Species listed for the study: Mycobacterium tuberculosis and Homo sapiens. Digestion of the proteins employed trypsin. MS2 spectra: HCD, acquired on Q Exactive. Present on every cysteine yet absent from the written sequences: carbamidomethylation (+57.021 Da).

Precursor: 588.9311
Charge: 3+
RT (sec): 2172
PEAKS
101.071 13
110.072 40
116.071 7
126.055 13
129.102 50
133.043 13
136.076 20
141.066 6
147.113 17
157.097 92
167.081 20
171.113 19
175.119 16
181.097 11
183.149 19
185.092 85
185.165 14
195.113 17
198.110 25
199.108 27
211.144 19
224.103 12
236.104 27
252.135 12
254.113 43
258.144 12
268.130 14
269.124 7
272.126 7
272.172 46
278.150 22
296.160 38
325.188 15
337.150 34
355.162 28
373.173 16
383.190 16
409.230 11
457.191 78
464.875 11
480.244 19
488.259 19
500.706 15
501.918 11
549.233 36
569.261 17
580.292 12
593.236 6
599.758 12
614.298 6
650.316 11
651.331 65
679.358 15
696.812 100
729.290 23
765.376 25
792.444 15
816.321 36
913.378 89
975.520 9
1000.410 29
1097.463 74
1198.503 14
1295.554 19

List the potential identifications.
#1 SPSTPPTPSPSCCHPR (firm)

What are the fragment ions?
* 110.072 = immonium H
* 133.043 = immonium C(cam)
* 157.097 = a2
* 167.081 = b2-H2O
* 171.113 = internal TP-CO
* 175.119 = y1
* 181.097 = internal TP-H2O
* 185.092 = b2
* 195.113 = internal PP
* 199.108 = internal TP
* 254.113 = b3-H2O
* 272.126 = b3
* 272.172 = y2
* 278.150 = internal TPP-H2O
* 296.160 = internal TPP
* 355.162 = b4-H2O
* 373.173 = b4
* 383.190 = internal PSTP
* 409.230 = y3
* 457.191 = y7^2
* 480.244 = internal PSTPP
* 500.706 = y8^2
* 549.233 = y9^2
* 569.261 = y4
* 599.758 = y10^2
* 650.316 = b7-H2O
* 696.812 = y12^2
* 729.290 = y5
* 765.376 = b8
* 816.321 = y6
* 913.378 = y7
* 1000.410 = y8
* 1097.463 = y9
* 1198.503 = y10
* 1295.554 = y11

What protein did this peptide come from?
Immunoglobulin heavy constant alpha 1 (IGHA1, P01876, Homo sapiens), residues 111 to 126.